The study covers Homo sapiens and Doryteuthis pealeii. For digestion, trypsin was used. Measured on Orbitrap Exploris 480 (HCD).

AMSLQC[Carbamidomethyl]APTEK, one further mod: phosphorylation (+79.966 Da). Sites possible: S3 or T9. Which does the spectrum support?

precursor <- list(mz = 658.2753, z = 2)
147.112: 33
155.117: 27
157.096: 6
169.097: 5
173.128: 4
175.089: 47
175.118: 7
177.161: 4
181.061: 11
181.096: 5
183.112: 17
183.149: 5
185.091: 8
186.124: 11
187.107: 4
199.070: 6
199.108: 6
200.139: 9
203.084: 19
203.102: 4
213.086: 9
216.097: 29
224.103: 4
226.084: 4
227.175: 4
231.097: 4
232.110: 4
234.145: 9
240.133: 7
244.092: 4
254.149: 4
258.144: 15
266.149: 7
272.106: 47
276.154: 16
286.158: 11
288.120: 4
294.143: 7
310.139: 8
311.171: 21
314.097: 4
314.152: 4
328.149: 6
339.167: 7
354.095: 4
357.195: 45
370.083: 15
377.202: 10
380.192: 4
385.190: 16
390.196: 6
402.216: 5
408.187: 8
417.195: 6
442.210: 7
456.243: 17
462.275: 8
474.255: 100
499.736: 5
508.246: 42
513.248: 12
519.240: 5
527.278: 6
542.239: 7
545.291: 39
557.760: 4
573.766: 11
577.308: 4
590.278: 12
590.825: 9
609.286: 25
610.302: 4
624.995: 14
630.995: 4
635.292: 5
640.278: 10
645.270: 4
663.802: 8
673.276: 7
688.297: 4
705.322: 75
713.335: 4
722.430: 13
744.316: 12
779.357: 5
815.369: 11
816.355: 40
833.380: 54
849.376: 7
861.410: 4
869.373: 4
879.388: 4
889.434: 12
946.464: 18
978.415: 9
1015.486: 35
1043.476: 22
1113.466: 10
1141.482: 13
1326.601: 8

Assigned site S3: AMS[Phospho]LQC[Carbamidomethyl]APTEK. S3 accounts for y4 at 474.255, y6 at 705.322 and y7 at 833.380, which T9 cannot do.

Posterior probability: 99%
Interpreted peaks:
mz,ion
474.255,y4
705.322,y6
833.380,y7
272.106,b3-H3PO4
175.089,a2
508.246,y9-H3PO4++
816.355,y7-NH3
545.291,y5
1015.486,y9-H3PO4
147.112,y1
609.286,p-H3PO4++
203.084,b2
946.464,y8
456.243,y4-H2O
276.154,y2
385.190,b4-H3PO4
258.144,y2-H2O
370.083,b3
744.316,b7-H3PO4
513.248,b5-H3PO4
815.369,y7-H2O
573.766,y10-H3PO4++
1113.466,y9
377.202,y3
213.086,TE-H2O internal
408.187,y7-H2O++
310.139,PTE-H2O internal
673.276,b6-H3PO4
417.195,y7++
199.108,PT internal
527.278,y5-H2O
328.149,PTE internal
169.097,AP internal
181.096,PT-H2O internal
688.297,y6-NH3
203.102,TE-CO internal
231.097,TE internal